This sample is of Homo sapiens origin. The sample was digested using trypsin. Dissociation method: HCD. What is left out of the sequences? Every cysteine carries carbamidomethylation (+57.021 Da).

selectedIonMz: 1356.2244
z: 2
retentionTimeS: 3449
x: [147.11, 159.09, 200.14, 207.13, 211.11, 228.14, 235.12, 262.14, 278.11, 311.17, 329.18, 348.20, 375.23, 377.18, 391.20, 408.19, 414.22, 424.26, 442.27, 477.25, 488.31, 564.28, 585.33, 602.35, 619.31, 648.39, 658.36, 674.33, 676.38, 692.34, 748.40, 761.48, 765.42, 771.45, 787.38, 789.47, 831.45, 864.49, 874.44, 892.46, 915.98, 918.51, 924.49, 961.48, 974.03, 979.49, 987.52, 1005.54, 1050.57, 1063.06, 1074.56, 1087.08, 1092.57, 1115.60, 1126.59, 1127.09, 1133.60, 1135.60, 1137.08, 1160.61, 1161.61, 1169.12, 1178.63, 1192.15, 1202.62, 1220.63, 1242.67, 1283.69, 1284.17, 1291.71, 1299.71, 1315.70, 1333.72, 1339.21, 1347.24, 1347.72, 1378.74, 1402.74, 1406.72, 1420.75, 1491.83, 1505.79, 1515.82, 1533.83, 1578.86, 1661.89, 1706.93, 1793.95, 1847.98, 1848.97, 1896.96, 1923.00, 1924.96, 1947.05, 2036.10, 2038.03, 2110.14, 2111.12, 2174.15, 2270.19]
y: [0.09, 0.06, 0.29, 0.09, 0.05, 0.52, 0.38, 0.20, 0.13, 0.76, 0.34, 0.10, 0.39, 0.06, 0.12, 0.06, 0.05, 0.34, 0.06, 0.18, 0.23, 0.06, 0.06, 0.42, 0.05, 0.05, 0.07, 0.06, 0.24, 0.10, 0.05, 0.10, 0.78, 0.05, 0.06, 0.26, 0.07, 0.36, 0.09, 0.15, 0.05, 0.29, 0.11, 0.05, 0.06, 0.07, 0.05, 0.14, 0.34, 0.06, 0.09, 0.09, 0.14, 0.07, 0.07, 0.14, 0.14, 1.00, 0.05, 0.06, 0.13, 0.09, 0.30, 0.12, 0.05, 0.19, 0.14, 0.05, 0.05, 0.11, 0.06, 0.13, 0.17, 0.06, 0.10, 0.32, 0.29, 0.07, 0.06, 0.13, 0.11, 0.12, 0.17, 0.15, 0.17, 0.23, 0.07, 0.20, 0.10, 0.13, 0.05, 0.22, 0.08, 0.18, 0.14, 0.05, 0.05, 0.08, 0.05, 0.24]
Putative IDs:
  NITLPHLESQSLSIQWVYNILDK (0.99)
Mods: none
Mass error: +0.5 ppm
Intensity explained: 87%
Bonds covered: 21 of 22
Source protein: m7GpppX diphosphatase (DCPS, Q96C86)
Organism: Homo sapiens
Precursor neutral mass: 2710.434 Da
Fragment assignments:
  147.11 y1+
  159.09 immonium W
  200.14 a2+
  207.13 PH-CO internal
  211.11 b2-NH3+
  228.14 b2+
  235.12 PH internal
  262.14 y2+
  278.11 YN internal
  311.17 b3-H2O+
  329.18 b3+
  348.20 LPH internal
  375.23 y3+
  377.18 VYN internal
  391.20 YNI internal
  414.22 QWV internal
  424.26 b4-H2O+
  442.27 b4+
  477.25 PHLE internal
  488.31 y4+
  564.28 PHLES internal
  585.33 y5-NH3+
  602.35 y5+
  648.39 a6+
  676.38 b6+
  692.34 PHLESQ internal
  748.40 y6-NH3+
  765.42 y6+
  771.45 b7-H2O+
  789.47 b7+
  831.45 b15++
  864.49 y7+
  915.98 b16-NH3++
  918.51 b8+
  924.49 b16++
  974.03 b17++
  987.52 b9-H2O+
  1005.54 b9+
  1050.57 y8+
  1087.08 y18++
  1115.60 b10-H2O+
  1126.59 y19-H2O++
  1127.09 y19-NH3++
  1133.60 b10+
  1135.60 y19++
  1160.61 y9-H2O+
  1161.61 y9-NH3+
  1169.12 b20++
  1178.63 y9+
  1192.15 y20++
  1202.62 b11-H2O+
  1220.63 b11+
  1242.67 y21++
  1291.71 y10+
  1315.70 b12-H2O+
  1333.72 b12+
  1347.72 precursor-NH3++
  1378.74 y11+
  1402.74 b13-H2O+
  1420.75 b13+
  1491.83 y12+
  1515.82 b14-H2O+
  1533.83 b14+
  1578.86 y13+
  1661.89 b15+
  1706.93 y14+
  1793.95 y15+
  1847.98 b16+
  1848.97 b16+ M+1
  1923.00 y16+
  1947.05 b17+
  2270.19 y19+